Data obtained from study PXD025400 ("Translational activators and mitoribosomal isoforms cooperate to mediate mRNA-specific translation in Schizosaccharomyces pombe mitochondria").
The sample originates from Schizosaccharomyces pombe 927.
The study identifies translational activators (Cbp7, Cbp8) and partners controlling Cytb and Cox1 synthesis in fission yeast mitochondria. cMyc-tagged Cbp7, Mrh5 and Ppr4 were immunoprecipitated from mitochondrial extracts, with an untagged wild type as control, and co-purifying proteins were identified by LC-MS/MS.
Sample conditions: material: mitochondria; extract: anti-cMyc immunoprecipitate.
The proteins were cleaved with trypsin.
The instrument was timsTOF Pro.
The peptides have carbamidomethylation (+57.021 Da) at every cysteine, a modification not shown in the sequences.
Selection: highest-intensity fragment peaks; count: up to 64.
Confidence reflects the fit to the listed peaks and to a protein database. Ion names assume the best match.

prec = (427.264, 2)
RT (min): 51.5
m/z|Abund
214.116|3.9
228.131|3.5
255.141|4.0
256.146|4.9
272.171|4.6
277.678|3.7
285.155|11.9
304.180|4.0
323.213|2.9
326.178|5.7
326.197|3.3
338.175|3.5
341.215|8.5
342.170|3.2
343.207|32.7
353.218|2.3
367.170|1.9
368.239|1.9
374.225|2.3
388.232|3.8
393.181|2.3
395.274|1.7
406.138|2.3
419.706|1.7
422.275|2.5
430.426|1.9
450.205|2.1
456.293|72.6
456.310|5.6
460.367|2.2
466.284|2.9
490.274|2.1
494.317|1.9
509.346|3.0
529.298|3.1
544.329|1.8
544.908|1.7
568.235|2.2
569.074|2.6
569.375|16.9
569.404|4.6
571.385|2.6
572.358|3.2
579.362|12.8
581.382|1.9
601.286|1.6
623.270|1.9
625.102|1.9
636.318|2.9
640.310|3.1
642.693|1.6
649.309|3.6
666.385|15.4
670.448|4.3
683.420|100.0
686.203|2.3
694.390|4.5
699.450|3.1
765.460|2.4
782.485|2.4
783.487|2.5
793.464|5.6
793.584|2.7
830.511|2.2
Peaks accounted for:
mz,ion
255.141,y2-NH3
272.171,y2
285.155,b3
326.178,y3-NH3
341.215,int NIL
343.207,y3
456.293,y4
569.375,y5
666.385,y6-NH3
683.420,y6
765.460,y7-NH3
782.485,y7
Possible sequences: {"AVNILAPR": 0.99}
Calculated monoisotopic mass: 852.5181 Da
Intensity explained: 64%
Precursor neutral mass: 852.513 Da
Order taken from the database: P7-R8